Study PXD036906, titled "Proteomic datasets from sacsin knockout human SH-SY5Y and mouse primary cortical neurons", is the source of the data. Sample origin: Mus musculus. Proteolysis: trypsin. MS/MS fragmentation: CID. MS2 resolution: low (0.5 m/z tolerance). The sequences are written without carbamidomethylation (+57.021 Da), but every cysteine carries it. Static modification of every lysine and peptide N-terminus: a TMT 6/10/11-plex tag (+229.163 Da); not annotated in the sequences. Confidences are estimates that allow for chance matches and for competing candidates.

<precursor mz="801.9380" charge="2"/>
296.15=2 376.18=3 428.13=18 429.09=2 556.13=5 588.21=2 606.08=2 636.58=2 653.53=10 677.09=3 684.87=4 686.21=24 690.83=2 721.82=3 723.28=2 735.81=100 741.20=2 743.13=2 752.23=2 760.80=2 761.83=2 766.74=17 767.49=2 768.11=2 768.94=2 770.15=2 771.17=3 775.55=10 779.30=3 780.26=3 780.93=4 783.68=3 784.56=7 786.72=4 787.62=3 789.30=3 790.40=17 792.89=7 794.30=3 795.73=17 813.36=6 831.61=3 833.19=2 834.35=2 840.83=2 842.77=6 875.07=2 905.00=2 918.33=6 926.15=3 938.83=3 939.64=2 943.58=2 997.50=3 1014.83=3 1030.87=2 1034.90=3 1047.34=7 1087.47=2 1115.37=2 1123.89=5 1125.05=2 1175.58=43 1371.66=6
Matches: {"ASAFALQEQPVVN": "confident"}
Elemental formula: C69[13C]4H116N17[15N]O22 | Calculated monoisotopic mass: 1601.8616 Da | Precursor error: -0.1 ppm | Explained intensity: 30% | Protein match: Dihydrolipoyllysine-residue succinyltransferase component of 2-oxoglutarate dehydrogenase complex, mitochondrial (Dlst, Q9D2G2) | Position in protein: 288-300 | Taxon: Mus musculus | Observed mass: 1601.861 Da | Residues the ladder does not order: A1-F4, P10-V11, V12-N13
Fragment assignments:
428.13,y4
429.09,y4 iso1
556.13,y5
588.21,b4-H2O
606.08,b4
677.09,b5
790.40,b6
792.89,parent-H2O 2+
813.36,y7
918.33,b7
997.50,y9
1047.34,b8
1175.58,b9
1371.66,b11